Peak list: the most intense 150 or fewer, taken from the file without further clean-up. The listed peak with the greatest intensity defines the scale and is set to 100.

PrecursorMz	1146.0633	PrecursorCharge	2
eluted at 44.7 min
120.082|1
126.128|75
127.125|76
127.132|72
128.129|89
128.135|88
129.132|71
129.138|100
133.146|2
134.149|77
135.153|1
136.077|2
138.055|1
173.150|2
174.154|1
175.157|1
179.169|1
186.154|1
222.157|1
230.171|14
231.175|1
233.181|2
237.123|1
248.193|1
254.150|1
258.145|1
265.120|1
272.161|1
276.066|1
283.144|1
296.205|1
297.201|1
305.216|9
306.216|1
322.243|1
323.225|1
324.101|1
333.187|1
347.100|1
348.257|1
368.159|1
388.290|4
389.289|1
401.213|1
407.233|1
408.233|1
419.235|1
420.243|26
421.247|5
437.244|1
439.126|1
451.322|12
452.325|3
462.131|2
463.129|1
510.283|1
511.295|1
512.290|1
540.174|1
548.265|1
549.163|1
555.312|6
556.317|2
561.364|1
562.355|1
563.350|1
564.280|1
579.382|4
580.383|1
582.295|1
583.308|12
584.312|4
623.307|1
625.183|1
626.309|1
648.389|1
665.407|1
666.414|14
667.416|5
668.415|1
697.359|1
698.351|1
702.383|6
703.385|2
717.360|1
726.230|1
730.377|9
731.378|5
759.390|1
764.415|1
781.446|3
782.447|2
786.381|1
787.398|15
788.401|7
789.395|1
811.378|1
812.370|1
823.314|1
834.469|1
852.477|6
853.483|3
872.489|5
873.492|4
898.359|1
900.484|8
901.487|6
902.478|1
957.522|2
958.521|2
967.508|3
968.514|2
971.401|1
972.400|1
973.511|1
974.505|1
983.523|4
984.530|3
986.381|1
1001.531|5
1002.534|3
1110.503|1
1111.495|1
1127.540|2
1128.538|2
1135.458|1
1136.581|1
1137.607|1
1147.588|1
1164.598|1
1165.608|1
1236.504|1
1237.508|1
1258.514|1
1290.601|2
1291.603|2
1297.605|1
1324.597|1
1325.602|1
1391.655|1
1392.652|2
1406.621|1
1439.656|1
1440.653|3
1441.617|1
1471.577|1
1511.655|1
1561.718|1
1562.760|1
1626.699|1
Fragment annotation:
| m/z | ion |
|---|---|
| 120.082 | imm F |
| 126.128 | tag reporter |
| 127.125 | tag reporter |
| 127.132 | tag reporter |
| 128.129 | tag reporter |
| 128.135 | tag reporter |
| 129.132 | tag reporter |
| 129.138 | tag reporter |
| 133.146 | tag reporter |
| 134.149 | tag reporter |
| 135.153 | tag reporter |
| 136.077 | imm Y |
| 237.123 | int. TY-CO |
| 254.150 | int. GLT-H2O |
| 265.120 | int. TY |
| 272.161 | int. GLT |
| 276.066 | int. C(cam)D |
| 305.216 | cleaved tag |
| 324.101 | int. YC(cam) |
| 420.243 | b1 |
| 421.247 | b1 iso1 |
| 451.322 | y1 |
| 452.325 | y1 iso1 |
| 462.131 | int. C(cam)DAD |
| 555.312 | a2 |
| 556.317 | a2 iso1 |
| 562.355 | y2-NH3 |
| 579.382 | y2 |
| 580.383 | y2 iso1 |
| 583.308 | b2 |
| 584.312 | b2 iso1 |
| 666.414 | y3 |
| 667.416 | y3 iso1 |
| 668.415 | y3 iso2 |
| 702.383 | a3 |
| 703.385 | a3 iso1 |
| 730.377 | b3 |
| 731.378 | b3 iso1 |
| 764.415 | y4-NH3 |
| 781.446 | y4 |
| 782.447 | y4 iso1 |
| 787.398 | b4 |
| 788.401 | b4 iso1 |
| 834.469 | y5-H2O |
| 852.477 | y5 |
| 853.483 | y5 iso1 |
| 872.489 | a5 |
| 873.492 | a5 iso1 |
| 900.484 | b5 |
| 901.487 | b5 iso1 |
| 967.508 | y6 |
| 968.514 | y6 iso1 |
| 983.523 | b6-H2O |
| 984.530 | b6-H2O iso1 |
| 1001.531 | b6 |
| 1002.534 | b6 iso1 |
| 1110.503 | y7-NH3 |
| 1127.540 | y7 |
| 1128.538 | y7 iso1 |
| 1164.598 | b7 |
| 1165.608 | b7 iso1 |
| 1290.601 | y8 |
| 1291.603 | y8 iso1 |
| 1391.655 | y9 |
| 1439.656 | b9 |
First choice: (tmtpro)-DYFGLTYC(cam)DADSQK(tmtpro), very strong
PTMs: a TMTpro tag on the N-terminus, carbamidomethylation on C8 and a TMTpro tag on K14
Chemical formula: C89[13C]14H153N19[15N]4O33S
Theoretical neutral mass: 2290.1073 Da
Bonds covered: 13 of 13
Protein: Erythrocyte membrane protein band 4.1 like 1 (Epb41l1, E9PV14)
Organism: Mus musculus
Neutral mass: 2290.112 Da
Residues the ladder does not order: none

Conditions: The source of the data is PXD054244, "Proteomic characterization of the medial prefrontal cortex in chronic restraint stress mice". This one is from Mus musculus. Recorded for this sample: material: medial prefrontal cortex. Proteins were cut into peptides with trypsin. Acquisition instrument: Orbitrap Fusion Lumos.